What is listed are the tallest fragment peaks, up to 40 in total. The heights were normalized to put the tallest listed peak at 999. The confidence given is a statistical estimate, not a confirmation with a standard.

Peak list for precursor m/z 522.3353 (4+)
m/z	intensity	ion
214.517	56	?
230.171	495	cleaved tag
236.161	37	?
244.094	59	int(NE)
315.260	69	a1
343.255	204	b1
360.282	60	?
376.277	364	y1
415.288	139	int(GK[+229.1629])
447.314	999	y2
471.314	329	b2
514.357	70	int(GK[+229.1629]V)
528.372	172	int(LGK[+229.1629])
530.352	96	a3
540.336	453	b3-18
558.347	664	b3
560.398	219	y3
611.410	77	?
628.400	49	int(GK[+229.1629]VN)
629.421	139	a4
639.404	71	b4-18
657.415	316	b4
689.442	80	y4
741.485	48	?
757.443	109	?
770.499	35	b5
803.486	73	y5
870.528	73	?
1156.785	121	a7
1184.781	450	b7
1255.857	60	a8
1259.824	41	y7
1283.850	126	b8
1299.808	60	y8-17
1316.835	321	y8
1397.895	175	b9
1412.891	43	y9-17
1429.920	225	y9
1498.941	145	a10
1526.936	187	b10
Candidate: [+229.1629]-LQSVLGK[+229.1629]VNEIAK[+229.1629] [0.99]
PTMs: a TMT 6/10/11-plex tag on the N-terminus, a TMT 6/10/11-plex tag on K7 and a TMT 6/10/11-plex tag on K13; Calculated monoisotopic mass: 2085.3130 Da; Share of listed intensity explained: 94%; Bond coverage: 12 of 12; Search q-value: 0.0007; Protein match: Dynactin subunit 2 (DCTN2, Q13561); Protein positions: 283-295; Measured neutral mass: 2085.312 Da

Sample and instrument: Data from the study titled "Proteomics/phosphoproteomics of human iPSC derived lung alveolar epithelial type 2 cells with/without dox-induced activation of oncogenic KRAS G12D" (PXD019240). Sample source (organism): Homo sapiens. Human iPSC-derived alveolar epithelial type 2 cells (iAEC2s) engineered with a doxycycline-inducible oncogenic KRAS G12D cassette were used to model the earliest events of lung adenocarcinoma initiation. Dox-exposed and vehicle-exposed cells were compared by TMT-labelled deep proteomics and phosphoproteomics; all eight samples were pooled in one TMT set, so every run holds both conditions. Digestion was done with trypsin. For these measurements the instrument was Q Exactive HF-X. The software merged each recognised isotope cluster into one peak at charge 1.